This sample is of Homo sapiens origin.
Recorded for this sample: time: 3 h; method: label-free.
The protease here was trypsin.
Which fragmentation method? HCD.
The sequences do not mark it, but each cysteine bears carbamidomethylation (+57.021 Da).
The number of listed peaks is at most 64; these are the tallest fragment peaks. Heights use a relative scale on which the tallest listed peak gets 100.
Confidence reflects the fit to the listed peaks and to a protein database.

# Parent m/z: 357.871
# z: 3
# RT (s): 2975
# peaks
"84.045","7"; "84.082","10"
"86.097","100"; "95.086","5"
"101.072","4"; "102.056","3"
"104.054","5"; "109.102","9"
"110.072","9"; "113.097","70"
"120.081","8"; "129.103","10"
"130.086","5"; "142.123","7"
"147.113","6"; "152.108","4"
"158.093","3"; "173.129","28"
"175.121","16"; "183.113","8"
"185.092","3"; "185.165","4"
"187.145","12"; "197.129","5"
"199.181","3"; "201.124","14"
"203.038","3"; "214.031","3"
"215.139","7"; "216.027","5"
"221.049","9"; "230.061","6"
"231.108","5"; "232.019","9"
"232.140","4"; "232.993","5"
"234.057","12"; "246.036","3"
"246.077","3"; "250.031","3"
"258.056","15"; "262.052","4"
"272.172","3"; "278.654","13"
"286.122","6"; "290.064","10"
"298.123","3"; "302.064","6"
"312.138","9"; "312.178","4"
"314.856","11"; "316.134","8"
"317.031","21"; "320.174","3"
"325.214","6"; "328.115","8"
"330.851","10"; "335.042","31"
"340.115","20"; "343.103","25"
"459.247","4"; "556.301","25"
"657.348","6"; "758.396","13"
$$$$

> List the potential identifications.
LTVTTPFHR - very high

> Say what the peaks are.
y1	175.12
y2	312.18
y3	459.25
y4	556.30
y4++	278.65
y5	657.35
y6	758.40
b2	215.14
y1-NH3	158.09
y5-H2O++	320.17
b2-H2O	197.13
a2	187.15
imm L/I	86.10
imm H	110.07
imm F	120.08

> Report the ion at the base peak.
m/z 86.097 = imm L/I; the immonium ion of leucine or isoleucine.